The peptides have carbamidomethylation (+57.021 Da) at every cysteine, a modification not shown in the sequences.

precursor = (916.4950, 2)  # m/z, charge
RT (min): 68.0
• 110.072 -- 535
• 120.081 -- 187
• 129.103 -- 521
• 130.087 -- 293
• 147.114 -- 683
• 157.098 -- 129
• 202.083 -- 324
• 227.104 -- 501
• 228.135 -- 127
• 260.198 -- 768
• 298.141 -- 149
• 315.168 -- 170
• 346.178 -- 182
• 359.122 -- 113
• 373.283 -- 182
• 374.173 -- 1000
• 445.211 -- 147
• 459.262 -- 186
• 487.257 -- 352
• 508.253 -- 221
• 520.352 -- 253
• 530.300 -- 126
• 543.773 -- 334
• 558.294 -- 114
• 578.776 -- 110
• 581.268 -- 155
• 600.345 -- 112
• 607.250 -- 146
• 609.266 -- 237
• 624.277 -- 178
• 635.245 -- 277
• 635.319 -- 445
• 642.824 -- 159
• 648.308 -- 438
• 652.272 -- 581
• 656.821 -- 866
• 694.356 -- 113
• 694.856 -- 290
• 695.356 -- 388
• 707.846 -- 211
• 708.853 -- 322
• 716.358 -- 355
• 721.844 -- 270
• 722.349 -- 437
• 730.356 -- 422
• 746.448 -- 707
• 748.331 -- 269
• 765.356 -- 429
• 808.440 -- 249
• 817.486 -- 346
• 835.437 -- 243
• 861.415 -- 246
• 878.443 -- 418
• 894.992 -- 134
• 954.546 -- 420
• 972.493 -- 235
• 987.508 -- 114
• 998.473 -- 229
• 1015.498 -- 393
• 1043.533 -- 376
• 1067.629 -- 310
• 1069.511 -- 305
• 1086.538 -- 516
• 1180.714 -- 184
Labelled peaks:
147.114 → y1
260.198 → y2
373.283 → y3
520.352 → y4
746.448 → y6
817.486 → y7
954.546 → y8
1067.629 → y9
1180.714 → y10
157.098 → b1
652.272 → b5
765.356 → b6
878.443 → b7
1015.498 → b8
508.253 → b8^2
1086.538 → b9
543.773 → b9^2
656.821 → b11^2
730.356 → b12^2
130.087 → y1-NH3
635.245 → b5-NH3
748.331 → b6-NH3
861.415 → b7-NH3
998.473 → b8-NH3
1069.511 → b9-NH3
648.308 → b11-NH3^2
721.844 → b12-NH3^2
129.103 → a1
624.277 → a5
987.508 → a8
227.104 → int(PE)
298.141 → int(APE)
359.122 → int(NED)
374.173 → int(PEF)
445.211 → int(APEF)
487.257 → int(PEFI)
600.345 → int(PEFII)
110.072 → immonium H
120.081 → immonium F
722.349 → b12-NH3^2 13C
Best candidate: (+43.01)-LNEDHLLHAPEFIIK (confident, 99%)
Intensity explained: 73%
Bond coverage: 10 of 14
Protein match: Myomesin-1 (MYOM1, P52179)
Protein positions: 268-282
Organism: Homo sapiens
Measured neutral mass: 1830.975 Da

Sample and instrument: Material from Homo sapiens was analysed. The sample: clinical group: histologically normal; time: adult; material: heart; extract: basic reversed-phase peptide fractionation; method: basic reversed-phase fractionation, LTQ Orbitrap Velos; fraction: 23. Protease: trypsin. The method of fragmentation was HCD.